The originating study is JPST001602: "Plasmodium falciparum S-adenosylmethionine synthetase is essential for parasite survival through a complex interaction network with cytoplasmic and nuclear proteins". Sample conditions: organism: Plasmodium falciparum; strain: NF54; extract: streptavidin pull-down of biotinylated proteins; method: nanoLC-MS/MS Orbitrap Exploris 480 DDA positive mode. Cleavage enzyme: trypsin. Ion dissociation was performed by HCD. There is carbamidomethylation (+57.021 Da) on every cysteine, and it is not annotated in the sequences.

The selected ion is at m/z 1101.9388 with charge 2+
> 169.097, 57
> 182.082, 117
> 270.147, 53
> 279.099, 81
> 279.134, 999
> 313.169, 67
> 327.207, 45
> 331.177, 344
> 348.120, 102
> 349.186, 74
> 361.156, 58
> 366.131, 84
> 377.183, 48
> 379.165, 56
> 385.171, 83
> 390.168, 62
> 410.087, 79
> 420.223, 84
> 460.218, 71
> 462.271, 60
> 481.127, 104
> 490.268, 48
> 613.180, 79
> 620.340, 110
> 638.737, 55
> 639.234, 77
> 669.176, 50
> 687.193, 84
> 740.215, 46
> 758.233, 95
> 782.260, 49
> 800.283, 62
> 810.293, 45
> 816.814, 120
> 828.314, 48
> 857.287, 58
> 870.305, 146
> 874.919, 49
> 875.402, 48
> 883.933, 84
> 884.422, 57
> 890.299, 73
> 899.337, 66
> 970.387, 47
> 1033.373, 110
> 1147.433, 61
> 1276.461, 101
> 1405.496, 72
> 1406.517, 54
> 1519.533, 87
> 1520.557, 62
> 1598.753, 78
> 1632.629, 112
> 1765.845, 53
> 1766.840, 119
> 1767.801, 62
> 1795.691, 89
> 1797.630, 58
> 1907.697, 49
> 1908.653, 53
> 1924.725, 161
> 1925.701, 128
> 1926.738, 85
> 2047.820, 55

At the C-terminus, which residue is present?
Tyrosine, written Y.

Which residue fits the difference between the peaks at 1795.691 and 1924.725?
For a gap of 129.034, the match is glutamate (E), with residue mass 129.043.

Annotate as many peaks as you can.
182.082,y1
279.134,y2
639.234,b5
870.305,b7
1033.373,b8
1147.433,b9
1276.461,b10
638.737,b10++
1405.496,b11
1519.533,b12
1632.629,b13
816.814,b13++
1795.691,b14
1924.725,b15
390.168,y3-H2O
2047.820,y16-H2O
1907.697,b15-NH3

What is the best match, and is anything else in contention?
HEDEQCAYNEENIYEPY
Probability correct: 99%

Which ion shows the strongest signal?
m/z 279.134 is assigned as y2, that is, the last 2 residues (PY), charge 1+.

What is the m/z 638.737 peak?
For m/z 638.737, the assignment is b10++: the first 10 residues (HEDEQCAYNE), charge 2+.